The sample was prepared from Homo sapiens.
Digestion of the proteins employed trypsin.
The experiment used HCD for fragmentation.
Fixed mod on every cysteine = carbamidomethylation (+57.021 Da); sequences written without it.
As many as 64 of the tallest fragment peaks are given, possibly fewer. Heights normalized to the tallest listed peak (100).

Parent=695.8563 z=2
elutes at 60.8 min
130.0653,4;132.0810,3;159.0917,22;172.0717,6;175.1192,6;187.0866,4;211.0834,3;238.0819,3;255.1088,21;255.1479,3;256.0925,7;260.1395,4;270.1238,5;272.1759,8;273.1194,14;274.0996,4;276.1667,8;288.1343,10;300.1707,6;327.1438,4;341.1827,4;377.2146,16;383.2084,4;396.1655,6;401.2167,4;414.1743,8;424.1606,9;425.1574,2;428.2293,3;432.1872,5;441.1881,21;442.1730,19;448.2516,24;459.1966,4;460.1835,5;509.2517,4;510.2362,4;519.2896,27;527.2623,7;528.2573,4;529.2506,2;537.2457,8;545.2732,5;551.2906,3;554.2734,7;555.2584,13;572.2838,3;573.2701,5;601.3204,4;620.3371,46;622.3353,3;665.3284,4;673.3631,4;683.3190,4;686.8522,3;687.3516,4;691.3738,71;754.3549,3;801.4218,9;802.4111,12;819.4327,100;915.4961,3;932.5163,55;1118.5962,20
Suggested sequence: NGTWLQATAATTR (prob. 0.99)
Modifications: none
Formula: C59H95N19O20
Calculated monoisotopic mass: 1389.7001 Da
Bond coverage: 11 of 12
From protein: Diphthine methyltransferase (DPH7, Q9BTV6)
Location: 406-418
Species: Homo sapiens
Precursor neutral mass: 1389.698 Da
Assignments:
819.4327 y8
691.3738 y7
932.5163 y9
620.3371 y6
519.2896 y5
448.2516 y4
159.0917 immonium W
441.1881 b4-H2O
255.1088 b3-H2O
1118.5962 y10
442.1730 b4-NH3
377.2146 y3
273.1194 b3
555.2584 b5-NH3
802.4111 y8-NH3
288.1343 internal TW
801.4218 y8-H2O
272.1759 internal WL-CO
276.1667 y2
256.0925 b3-NH3
554.2734 b5-H2O
300.1707 internal WL
172.0717 b2
175.1192 y1
270.1238 internal TW-H2O
601.3204 y11-H2O++
687.3516 precursor-H2O++ isotope
673.3631 y7-H2O
260.1395 internal TW-CO
401.2167 y8-H2O++
683.3190 b6-NH3
459.1966 b4
572.2838 b5
428.2293 internal WLQ
551.2906 y10-NH3++
754.3549 b7-NH3
915.4961 y9-NH3
686.8522 precursor-H2O++